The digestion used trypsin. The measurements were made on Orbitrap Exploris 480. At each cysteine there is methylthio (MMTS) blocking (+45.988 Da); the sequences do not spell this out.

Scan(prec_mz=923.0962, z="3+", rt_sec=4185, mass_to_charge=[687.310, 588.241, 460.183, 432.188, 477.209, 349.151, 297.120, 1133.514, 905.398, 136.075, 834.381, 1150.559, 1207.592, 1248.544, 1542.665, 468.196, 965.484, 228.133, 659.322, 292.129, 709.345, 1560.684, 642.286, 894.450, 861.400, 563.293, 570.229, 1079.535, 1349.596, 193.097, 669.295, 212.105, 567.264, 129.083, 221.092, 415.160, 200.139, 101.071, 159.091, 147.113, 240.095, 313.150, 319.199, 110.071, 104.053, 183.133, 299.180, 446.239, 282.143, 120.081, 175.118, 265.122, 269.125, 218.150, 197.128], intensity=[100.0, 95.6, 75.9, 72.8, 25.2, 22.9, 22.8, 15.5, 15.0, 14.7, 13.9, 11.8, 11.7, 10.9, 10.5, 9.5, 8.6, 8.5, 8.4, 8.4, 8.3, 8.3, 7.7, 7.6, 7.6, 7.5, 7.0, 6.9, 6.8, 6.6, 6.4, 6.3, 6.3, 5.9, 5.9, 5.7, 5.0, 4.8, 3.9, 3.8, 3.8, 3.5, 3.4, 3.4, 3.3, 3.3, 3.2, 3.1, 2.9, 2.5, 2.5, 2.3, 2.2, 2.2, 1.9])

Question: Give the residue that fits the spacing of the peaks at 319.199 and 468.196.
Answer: Subtraction gives 148.997, which matches the residue mass of cysteine (C) with methylthio (MMTS) blocking (148.997).

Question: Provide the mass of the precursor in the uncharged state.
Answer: Take the m/z, subtract 1.00728, multiply what remains by 3, and you get 2766.267 Da.

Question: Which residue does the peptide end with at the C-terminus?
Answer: K, that is, lysine.

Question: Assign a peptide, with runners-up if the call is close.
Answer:
1. HTGPGILSMANAGPNTN(+0.98)GSQFFVCTAK | 0.98

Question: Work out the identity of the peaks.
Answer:
  101.071 Imm-Q
  104.053 Imm-M
  110.071 Imm-H
  120.081 Imm-F
  147.113 y1
  200.139 y2-H2O
  212.105 int(GPG)
  218.150 y2
  269.125 int(GPN)
  313.150 int(PNT)
  319.199 y3
  468.196 y4
  563.293 b6
  567.264 y5
  861.400 y7
  894.450 b9
  965.484 b10
  1079.535 b11
  1133.514 y10
  1150.559 b12
  1207.592 b13
  1248.544 y11
  1349.596 y12
  1542.665 y14-H2O
  1560.684 y14